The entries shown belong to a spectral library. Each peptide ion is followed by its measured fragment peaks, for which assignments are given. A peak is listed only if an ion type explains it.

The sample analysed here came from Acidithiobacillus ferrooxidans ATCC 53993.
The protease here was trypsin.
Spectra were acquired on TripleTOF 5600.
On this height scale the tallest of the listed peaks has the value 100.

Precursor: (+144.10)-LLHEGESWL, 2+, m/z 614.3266
<peaks>
pk 110.073 35.7 = imm. H
pk 145.111 27.6 = whole tag
pk 159.093 100.0 = imm. W
pk 230.199 15.7 = a1
pk 251.152 16.2 = internal-LH
pk 258.195 60.4 = b1
pk 267.112 26.1 = internal-HE
pk 371.273 39.9 = b2
pk 480.340 73.0 = a3
pk 508.339 50.4 = b3
pk 609.384 20.6 = a4
pk 637.376 21.9 = b4
pk 694.407 26.7 = b5
pk 795.456 28.5 = a6
pk 823.446 38.5 = b6
pk 892.467 68.6 = b7-H2O
pk 910.472 44.7 = b7
</peaks>
Match confidence: firm

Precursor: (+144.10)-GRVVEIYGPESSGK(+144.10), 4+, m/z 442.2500
<peaks>
pk 136.075 17.2 = imm. Y
pk 145.109 5.0 = whole tag
pk 278.687 3.1 = b4++
pk 291.216 16.7 = y1
pk 341.204 8.5 = b2-NH3
pk 348.237 26.4 = y2
pk 358.229 7.1 = b2
pk 417.262 3.2 = y3-H2O
pk 429.310 4.7 = a3
pk 435.267 19.1 = y3
pk 440.274 12.2 = b3-NH3
pk 522.302 15.2 = y4
pk 539.345 8.4 = b4-NH3
pk 556.362 6.9 = b4
pk 633.330 7.2 = y5-H2O
pk 657.414 17.7 = a5
pk 668.383 9.8 = b5-NH3
pk 685.409 100.0 = b5
pk 770.503 16.9 = a6
pk 798.493 20.8 = b6
pk 961.561 3.7 = b7
pk 1018.575 15.7 = b8
</peaks>
Match confidence: firm